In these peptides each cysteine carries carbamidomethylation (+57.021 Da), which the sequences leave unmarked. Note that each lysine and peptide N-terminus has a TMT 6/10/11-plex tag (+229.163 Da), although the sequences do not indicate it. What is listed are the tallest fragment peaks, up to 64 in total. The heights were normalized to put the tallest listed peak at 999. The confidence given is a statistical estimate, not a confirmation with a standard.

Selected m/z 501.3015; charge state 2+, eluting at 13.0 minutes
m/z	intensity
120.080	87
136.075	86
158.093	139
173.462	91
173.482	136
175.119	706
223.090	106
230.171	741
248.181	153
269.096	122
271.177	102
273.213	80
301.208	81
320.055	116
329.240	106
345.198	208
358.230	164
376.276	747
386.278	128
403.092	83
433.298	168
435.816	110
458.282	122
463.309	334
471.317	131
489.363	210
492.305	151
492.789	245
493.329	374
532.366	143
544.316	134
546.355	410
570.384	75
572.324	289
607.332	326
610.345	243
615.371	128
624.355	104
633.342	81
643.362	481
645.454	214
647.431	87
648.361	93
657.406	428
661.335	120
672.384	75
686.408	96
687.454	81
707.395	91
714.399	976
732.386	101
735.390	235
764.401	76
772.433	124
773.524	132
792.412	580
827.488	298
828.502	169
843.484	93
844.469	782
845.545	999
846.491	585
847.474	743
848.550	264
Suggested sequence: DINAAIR
Confidence: almost certain
Share of listed intensity explained: 32% | Bond coverage: 6 of 6 | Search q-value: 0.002 | From protein: NADP-dependent glyceraldehyde-3-phosphate dehydrogenase (CHLRE_12g556600v5, A0A2K3D5S6) | Taxon: Chlamydomonas reinhardtii | Order taken from the database: none
Ion assignments: y1-NH3 at 158.093; y1 at 175.119; cleaved tag at 230.171; y2-NH3 at 271.177; b1 at 345.198; b2 at 458.282; precursor-NH3^2 at 492.789; y5 at 544.316; b3 at 572.324; a4 at 615.371; b4 at 643.362; y6 at 657.406; a5 at 686.408; b5 at 714.399; b6 at 827.488

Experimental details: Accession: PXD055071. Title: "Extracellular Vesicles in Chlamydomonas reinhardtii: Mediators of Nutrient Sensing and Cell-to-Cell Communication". Sample from Chlamydomonas reinhardtii. Peptides were produced with trypsin as the protease. MS/MS on Orbitrap Fusion, fragmentation by HCD.